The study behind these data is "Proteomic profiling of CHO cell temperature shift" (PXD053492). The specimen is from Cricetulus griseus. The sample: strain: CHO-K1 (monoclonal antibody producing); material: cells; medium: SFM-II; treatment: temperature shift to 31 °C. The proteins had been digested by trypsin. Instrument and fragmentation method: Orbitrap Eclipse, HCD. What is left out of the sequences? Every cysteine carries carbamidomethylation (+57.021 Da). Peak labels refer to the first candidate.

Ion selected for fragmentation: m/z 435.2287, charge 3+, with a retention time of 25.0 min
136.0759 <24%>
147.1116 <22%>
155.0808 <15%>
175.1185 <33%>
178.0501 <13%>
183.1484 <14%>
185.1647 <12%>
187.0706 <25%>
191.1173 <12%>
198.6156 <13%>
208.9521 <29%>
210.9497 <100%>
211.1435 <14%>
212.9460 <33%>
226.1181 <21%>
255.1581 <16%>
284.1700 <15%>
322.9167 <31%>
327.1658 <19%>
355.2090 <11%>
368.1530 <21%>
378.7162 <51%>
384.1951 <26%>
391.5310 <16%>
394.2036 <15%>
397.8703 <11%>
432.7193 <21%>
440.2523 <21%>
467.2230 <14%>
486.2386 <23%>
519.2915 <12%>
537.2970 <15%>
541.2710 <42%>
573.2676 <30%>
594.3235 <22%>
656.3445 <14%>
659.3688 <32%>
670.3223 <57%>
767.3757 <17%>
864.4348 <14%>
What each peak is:
- 670.32: y6
- 175.12: y1
- 573.27: y5
- 384.20: y7^2+
- 486.24: y4
- 432.72: y8^2+
- 440.25: b4
- 327.17: internal PQT
- 767.38: y7
- 537.30: b5
- 211.14: b2
- 864.43: y8
- 183.15: a2
- 519.29: b5-18
Rank 1: LPQTPPPSSSHR
Est. probability: 99%
Modified residues: none; Chemical formula: C56H90N18O18; Precursor error: -2.9 ppm; Intensity explained: 33%; Backbone bonds with an ion: 7 of 11; Protein match: Zinc finger CCCH type, antiviral 1 (Zc3hav1, G3HH79); Species: Cricetulus griseus; Observed mass: 1302.664 Da